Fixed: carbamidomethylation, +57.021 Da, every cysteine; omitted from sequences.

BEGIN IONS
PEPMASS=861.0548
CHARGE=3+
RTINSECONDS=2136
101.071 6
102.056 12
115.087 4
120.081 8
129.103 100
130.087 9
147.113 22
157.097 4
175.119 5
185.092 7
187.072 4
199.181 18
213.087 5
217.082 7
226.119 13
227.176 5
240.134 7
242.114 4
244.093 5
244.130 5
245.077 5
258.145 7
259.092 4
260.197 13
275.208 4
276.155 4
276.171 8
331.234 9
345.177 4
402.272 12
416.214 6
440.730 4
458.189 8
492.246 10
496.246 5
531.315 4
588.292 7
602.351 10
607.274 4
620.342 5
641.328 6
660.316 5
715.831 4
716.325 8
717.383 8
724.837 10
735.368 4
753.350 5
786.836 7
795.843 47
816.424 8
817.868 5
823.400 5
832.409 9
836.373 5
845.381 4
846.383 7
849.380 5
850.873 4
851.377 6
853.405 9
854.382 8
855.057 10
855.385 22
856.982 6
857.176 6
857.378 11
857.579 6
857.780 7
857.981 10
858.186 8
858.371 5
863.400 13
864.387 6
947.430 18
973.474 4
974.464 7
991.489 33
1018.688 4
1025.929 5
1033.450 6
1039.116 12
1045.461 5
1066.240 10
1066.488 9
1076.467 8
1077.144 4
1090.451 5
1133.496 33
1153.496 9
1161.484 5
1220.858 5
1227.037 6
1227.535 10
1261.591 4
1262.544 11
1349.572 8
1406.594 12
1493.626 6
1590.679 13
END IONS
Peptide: KFTDKDQQPSGSEGEDDDAEAALK
Certainty: 99%
Other contenders: -
Molecular formula: C106H165N29O46
Calculated mass: 2580.1463 Da
Precursor mass error: -1.5 ppm
Share of listed intensity explained: 71%
Bond coverage: 21 of 23
Precursor neutral mass: 2580.143 Da
Order taken from the database: T3-D4
Ion assignments: y1 at 147.11, y2 at 260.20, y3 at 331.23, y4 at 402.27, y5 at 531.32, y6 at 602.35, y7 at 717.38, y8 at 832.41, y9 at 947.43, y10 at 1076.47, y11 at 1133.50, y12 at 1262.54, y13 at 1349.57, y14 at 1406.59, y15 at 1493.63, y16 at 1590.68, y16 2+ at 795.84, y20 2+ at 1045.46, y22 2+ at 1153.50, y23 2+ at 1227.04, b2 at 276.17, b4 at 492.25, b5 at 620.34, b6 at 735.37, b8 at 991.49, b8 2+ at 496.25, b10 2+ at 588.29, b12 2+ at 660.32, b13 2+ at 724.84, b14 2+ at 753.35, b15 2+ at 817.87, b19 2+ at 1025.93, b20 2+ at 1090.45, b22 2+ at 1161.48, y1-H2O at 129.10, y1-NH3 at 130.09, y16-H2O 2+ at 786.84, y17-H2O 2+ at 850.87, b8-H2O at 973.47, b8-NH3 at 974.46, b13-H2O 2+ at 715.83, b13-NH3 2+ at 716.33, prec-H2O 3+ at 855.06, prec-NH3 3+ at 855.39, int(PS-CO) at 157.10, int(PS) at 185.09, int(EG) at 187.07, int(TD) at 217.08, int(QP) at 226.12, int(PSG) at 242.11, int(DQ) at 244.09, int(DK) at 244.13, int(ED) at 245.08, int(TDK) at 345.18, int(PSGSE) at 458.19, immonium Q at 101.07, immonium E at 102.06, immonium F at 120.08, y17-H2O 2+ iso1 at 851.38, y23 2+ iso1 at 1227.54

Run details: Derived from Homo sapiens. Conditions of this sample: material: bladder tissue; method: LC-MS/MS, Q Exactive HF. Which fragmentation method? HCD.